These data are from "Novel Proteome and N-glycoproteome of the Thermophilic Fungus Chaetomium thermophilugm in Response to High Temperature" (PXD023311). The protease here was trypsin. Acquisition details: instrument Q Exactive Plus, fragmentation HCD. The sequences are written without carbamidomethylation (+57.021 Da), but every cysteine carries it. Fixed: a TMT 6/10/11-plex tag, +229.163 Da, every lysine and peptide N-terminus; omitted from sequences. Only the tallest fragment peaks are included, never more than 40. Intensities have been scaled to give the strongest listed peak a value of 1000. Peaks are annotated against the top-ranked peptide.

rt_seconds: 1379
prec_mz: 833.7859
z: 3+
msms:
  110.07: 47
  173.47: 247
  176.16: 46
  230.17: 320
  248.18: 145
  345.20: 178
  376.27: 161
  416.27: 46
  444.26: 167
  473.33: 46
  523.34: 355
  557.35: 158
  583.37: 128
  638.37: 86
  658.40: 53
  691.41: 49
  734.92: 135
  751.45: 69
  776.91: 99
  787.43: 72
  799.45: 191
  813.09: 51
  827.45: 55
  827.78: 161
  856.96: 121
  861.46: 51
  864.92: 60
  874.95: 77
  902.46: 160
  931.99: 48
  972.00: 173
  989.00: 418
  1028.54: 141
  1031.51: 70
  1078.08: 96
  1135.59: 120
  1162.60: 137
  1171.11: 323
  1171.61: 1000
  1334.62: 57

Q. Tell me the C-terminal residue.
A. Lysine (K).

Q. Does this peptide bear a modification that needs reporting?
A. No.

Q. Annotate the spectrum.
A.
| m/z | ion |
|---|---|
| 376.27 | y1 +K |
| 523.34 | y2 +F |
| 638.37 | y3 +D |
| 751.45 | y4 +L |
| 583.37 | y6 2+ +GK |
| 691.41 | y8 2+ +SE |
| 734.92 | y9 2+ +S |
| 799.45 | y10 2+ +E |
| 856.96 | y11 2+ +D |
| 972.00 | y13 2+ +TE |
| 1028.54 | y14 2+ +I |
| 1078.08 | y15 2+ +V |
| 345.20 | b1 +D |
| 444.26 | b2 +V |
| 557.35 | b3 +I |
| 658.40 | b4 +T |
| 787.43 | b5 +E |
| 902.46 | b6 +D |
| 1031.51 | b7 +E |
| 1334.62 | b10 +SSE |
| 874.95 | b12 2+ +GK |
| 989.00 | b14 2+ +LD |
| 416.27 | a2 |
| 827.78 | precursor-H2O 3+ |
| 230.17 | whole tag |

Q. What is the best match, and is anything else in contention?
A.
- DVITEDESSEGKLDFK | 0.99